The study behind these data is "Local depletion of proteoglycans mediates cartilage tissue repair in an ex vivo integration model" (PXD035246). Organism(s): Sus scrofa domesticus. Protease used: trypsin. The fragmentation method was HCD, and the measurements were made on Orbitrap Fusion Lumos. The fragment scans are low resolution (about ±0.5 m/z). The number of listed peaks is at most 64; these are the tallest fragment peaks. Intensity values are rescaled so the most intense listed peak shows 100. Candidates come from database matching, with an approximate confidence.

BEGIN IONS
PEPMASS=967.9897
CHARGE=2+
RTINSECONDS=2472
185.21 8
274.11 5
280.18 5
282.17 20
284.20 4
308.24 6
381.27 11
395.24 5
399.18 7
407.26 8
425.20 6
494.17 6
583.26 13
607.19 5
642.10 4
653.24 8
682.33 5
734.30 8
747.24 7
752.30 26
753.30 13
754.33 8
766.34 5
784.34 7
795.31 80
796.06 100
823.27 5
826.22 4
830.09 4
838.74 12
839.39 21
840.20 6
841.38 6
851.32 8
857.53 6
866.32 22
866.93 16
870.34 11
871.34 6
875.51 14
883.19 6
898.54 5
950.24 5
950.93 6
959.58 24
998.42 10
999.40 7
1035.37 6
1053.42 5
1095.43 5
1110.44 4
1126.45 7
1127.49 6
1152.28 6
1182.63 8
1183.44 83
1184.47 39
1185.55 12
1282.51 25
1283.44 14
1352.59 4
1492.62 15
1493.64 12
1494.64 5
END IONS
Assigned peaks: 185.21 [y1] | 282.17 [y2] | 381.27 [y3] | 583.26 [y5] | 682.33 [y6] | 870.34 [y8] | 998.42 [y9] | 1126.45 [y10] | 1183.44 [y11] | 1282.51 [y12] | 1492.62 [y14] | 795.31 [y15++] | 839.39 [y16++] | 653.24 [b6] | 752.30 [b7] | 1152.28 [b11] | 1352.59 [b13] | 766.34 [y7-NH3] | 425.20 [b4-H2O] | 734.30 [b7-H2O] | 753.30 [b7 iso1] | 871.34 [y8 iso1] | 999.40 [y9 iso1] | 1127.49 [y10 iso1] | 1184.47 [y11 iso1] | 1283.44 [y12 iso1] | 1493.64 [y14 iso1]
Proposed peptides: {"EESPPLVGQQSTVSDVPR(+10.01)": 0.99}
Mass error: +1.4 ppm; Bonds covered: 14 of 17; Precursor neutral mass: 1933.965 Da; Residues the ladder does not order: P5-L6, S14-D15